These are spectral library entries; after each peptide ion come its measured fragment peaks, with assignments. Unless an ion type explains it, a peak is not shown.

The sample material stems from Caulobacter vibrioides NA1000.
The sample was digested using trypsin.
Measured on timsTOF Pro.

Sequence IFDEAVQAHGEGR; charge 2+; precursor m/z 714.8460
232.142,47 = y2
298.101,12 = DEA-H2O internal
316.115,41 = DEA internal
392.146,11 = FDE internal
418.204,96 = y4
505.235,15 = b4
527.255,14 = y10^2+
555.265,119 = y5
575.768,16 = y11-H2O^2+
576.267,79 = b5
584.776,54 = y11^2+
599.277,14 = b11^2+
599.781,18 = b11^2+ isotope
626.300,238 = y6
675.324,14 = b6
737.328,20 = y7-NH3
754.355,280 = y7
803.386,18 = b7
853.424,195 = y8
857.416,14 = b8-NH3
924.458,110 = y9
1053.512,18 = y10
1168.541,110 = y11
1315.600,182 = y12
1428.683,999 = p
How sure: almost certain, 99%

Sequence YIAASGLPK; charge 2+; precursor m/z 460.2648
226.152,14 = y2-H2O
244.165,228 = y2
249.158,192 = a2
322.189,14 = y7^2+
357.246,19 = y3
414.267,16 = y4
501.303,173 = y5
572.338,210 = y6
643.376,999 = y7
756.462,119 = y8
How sure: almost certain, 99%